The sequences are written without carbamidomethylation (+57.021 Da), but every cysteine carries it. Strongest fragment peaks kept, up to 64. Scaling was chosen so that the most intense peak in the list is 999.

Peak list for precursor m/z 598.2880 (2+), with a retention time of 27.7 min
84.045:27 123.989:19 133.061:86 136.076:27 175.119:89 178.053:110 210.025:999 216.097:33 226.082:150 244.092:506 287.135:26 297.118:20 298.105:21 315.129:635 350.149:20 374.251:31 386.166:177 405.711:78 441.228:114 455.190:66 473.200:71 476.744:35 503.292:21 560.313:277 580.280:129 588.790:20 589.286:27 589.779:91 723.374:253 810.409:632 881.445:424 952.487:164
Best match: [Formyl]-SQAASYGEAKR
Match confidence: high
Runners-up: S[Formyl]QAASYGEAKR (very low)
PTMs: formylation on the N-terminus; Share of listed intensity explained: 74%; Bonds covered: 8 of 10; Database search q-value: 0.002; Protein's organism: Mus musculus
Annotation, assuming the first: {"84.05": "Imm-E-H2O", "136.08": "Imm-Y", "175.12": "y1", "216.10": "a2", "226.08": "b2-H2O", "244.09": "b2", "287.14": "a3", "297.12": "b3-H2O", "298.11": "b3-NH3", "315.13": "b3", "374.25": "y3", "386.17": "b4", "405.71": "y7++", "441.23": "y8++", "455.19": "b5-H2O", "473.20": "b5", "476.74": "y9++", "503.29": "y4", "560.31": "y5", "589.29": "precursor-H2O++", "589.78": "precursor-NH3++", "723.37": "y6", "810.41": "y7", "881.45": "y8", "952.49": "y9"}

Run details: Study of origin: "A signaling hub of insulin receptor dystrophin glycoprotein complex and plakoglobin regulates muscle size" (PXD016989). Organism: Mus musculus. Recorded for this sample: extract: anion exchange (Resource Q) protein complex fraction, SDS-PAGE lane in-gel digest. Digestion protease: trypsin. Fragmentation: HCD; instrument: Q Exactive.